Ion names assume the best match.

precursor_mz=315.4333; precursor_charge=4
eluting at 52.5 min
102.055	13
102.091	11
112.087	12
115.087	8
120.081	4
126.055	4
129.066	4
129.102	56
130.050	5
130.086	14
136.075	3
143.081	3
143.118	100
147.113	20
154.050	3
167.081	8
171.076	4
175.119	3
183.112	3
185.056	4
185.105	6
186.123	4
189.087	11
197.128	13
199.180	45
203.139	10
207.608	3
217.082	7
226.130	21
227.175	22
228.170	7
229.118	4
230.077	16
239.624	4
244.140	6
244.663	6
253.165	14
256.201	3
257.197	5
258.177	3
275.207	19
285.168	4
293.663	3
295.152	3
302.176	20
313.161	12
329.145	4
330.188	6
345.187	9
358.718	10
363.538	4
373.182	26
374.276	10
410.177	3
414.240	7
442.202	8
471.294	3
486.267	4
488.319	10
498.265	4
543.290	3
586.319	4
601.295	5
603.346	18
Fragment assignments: 102.055 immonium E, 112.087 immonium R-NH3, 129.102 y1-H2O, 130.086 y1-NH3, 143.118 a1, 147.113 y1, 244.663 y4++, 257.197 y2-H2O, 275.207 y2, 293.663 y5-NH3++, 302.176 y5++, 329.145 DNV internal, 358.718 y6++, 363.538 y9+++, 373.182 RSE internal, 374.276 y3, 471.294 y4-NH3, 486.267 RSEI internal, 488.319 y4, 543.290 b4, 586.319 y5-NH3, 603.346 y5
What it could be: {"[Carbamidomethyl]-LRSEIDNVKK": "more likely than not, 75%", "LRSE[Carbamidomethyl]IDNVKK": "less likely, 5%"}
Too few site-determining ions to place the modification firmly.
Measured neutral mass: 1257.704 Da

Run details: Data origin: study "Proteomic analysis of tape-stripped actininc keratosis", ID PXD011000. Biological source: Homo sapiens. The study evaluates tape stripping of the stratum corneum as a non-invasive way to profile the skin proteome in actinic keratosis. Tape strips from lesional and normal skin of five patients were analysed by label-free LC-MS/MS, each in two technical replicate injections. The sample: material: skin stratum corneum (tape strip); clinical group: normal skin. The protein sample was treated with trypsin for digestion. MS instrument: Q Exactive | fragmentation: HCD.